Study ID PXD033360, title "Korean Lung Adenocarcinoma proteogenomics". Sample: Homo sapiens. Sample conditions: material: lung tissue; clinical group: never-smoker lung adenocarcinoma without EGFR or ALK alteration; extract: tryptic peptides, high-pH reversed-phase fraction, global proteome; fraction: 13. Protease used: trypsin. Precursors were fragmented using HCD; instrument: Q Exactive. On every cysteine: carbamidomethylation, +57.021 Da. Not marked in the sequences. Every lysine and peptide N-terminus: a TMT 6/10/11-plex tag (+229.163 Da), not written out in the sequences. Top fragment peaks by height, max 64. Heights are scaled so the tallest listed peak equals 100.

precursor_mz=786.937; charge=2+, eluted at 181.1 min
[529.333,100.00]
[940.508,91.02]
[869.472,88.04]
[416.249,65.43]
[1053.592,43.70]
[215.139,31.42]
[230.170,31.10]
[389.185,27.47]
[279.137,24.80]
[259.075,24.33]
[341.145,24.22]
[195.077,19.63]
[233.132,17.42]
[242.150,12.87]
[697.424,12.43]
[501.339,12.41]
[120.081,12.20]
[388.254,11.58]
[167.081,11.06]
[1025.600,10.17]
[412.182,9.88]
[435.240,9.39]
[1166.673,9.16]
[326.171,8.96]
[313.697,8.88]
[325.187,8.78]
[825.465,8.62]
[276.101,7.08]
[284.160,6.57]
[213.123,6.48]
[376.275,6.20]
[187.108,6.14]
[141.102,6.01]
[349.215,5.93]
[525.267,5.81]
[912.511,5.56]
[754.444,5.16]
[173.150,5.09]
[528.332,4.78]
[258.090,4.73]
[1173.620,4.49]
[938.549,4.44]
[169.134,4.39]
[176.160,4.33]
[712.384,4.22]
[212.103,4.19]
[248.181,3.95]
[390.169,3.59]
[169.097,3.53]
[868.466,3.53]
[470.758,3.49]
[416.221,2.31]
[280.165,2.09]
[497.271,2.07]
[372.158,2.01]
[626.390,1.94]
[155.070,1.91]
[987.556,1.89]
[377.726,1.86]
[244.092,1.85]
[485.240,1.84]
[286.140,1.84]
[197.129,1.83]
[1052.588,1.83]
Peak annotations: 141.102 (int. PA-CO); 169.097 (int. PA); 215.139 (y2-CH4SO); 230.170 (tag ion); 242.150 (int. LQ); 244.092 (int. AGD); 276.101 (int. QM[Oxidation]); 279.137 (y2); 341.145 (int. PAGD); 388.254 (a1); 389.185 (y3-H2O); 390.169 (y3-NH3); 412.182 (int. PAGDA); 416.249 (b1); 501.339 (a2); 525.267 (int. PAGDAL); 529.333 (b2); 626.390 (b3); 697.424 (b4); 754.444 (b5); 869.472 (b6); 912.511 (a7); 940.508 (b7); 1025.600 (a8); 1053.592 (b8); 1166.673 (b9)
Proposed peptide: WLPAGDALLQM[Oxidation]I (near certain, 99%)
Theoretical neutral mass: 1571.8584 Da; Share of listed intensity explained: 73%; Cleavages seen: 10 of 11; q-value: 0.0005; Protein match: Elongation factor 2 (EEF2, P13639); Protein positions: 343-354; Measured neutral mass: 1571.859 Da; Cleavage: one end was not made by the enzyme